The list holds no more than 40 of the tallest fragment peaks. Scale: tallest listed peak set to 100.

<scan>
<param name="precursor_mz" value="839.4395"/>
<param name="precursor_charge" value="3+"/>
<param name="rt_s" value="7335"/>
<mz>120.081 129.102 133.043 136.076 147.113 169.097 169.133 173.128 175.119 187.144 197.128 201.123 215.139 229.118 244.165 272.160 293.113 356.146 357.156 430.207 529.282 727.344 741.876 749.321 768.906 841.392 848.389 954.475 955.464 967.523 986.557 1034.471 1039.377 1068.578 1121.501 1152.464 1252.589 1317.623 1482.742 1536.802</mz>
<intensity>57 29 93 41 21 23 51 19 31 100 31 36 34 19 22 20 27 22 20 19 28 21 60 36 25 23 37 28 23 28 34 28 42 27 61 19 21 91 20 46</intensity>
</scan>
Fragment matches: 147.113 is y_1 +K | 967.523 is y_9 | 1068.578 is y_10 +T | 1536.802 is y_14 | 768.906 is y_14²⁺ | 215.139 is b_2 +TI | 272.160 is b_3 +G | 129.102 is y_1-H2O | 197.128 is b_2-H2O | 1317.623 is b_12-H2O | 187.144 is a_2 | 244.165 is a_3 | 356.146 is PEE internal | 120.081 is imm F | 136.076 is imm Y
Top hit: TIGFGIYEVPEELTGQTNIHLGK
Estimated confidence: 90%
Elemental formula: C114H178N28O36
Calculated monoisotopic mass: 2515.2959 Da
Bond coverage: 6 of 22
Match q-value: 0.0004
Termini: one end was not made by the enzyme

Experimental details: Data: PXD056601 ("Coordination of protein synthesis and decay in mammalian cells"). Taxonomy: Mus musculus. Enzymatic digestion was performed using trypsin. Run on Orbitrap Exploris 480, fragmented with HCD.